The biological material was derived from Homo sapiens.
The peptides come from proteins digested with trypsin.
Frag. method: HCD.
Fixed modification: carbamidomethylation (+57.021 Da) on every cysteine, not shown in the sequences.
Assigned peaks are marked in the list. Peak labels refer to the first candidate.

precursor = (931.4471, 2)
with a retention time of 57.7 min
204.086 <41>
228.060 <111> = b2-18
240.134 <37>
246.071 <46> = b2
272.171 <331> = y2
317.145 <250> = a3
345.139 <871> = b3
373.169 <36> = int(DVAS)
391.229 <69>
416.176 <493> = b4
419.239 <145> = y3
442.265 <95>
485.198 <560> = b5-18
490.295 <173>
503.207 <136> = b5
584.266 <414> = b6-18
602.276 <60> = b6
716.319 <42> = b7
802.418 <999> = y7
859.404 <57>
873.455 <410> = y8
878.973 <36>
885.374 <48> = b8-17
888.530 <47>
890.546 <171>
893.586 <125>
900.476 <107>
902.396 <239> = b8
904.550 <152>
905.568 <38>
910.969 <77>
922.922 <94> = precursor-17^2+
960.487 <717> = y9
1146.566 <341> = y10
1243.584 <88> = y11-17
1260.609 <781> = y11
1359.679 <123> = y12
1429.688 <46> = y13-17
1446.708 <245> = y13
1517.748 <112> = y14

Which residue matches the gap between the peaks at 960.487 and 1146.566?
The residue mass of tryptophan (W) is 186.079, which matches the gap of 186.079.

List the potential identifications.
  (carb)-SDVASVNWSAPSQAFPR [99%]

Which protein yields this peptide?
Tubulin-specific chaperone D (TBCD, Q9BTW9), residues 952 to 968.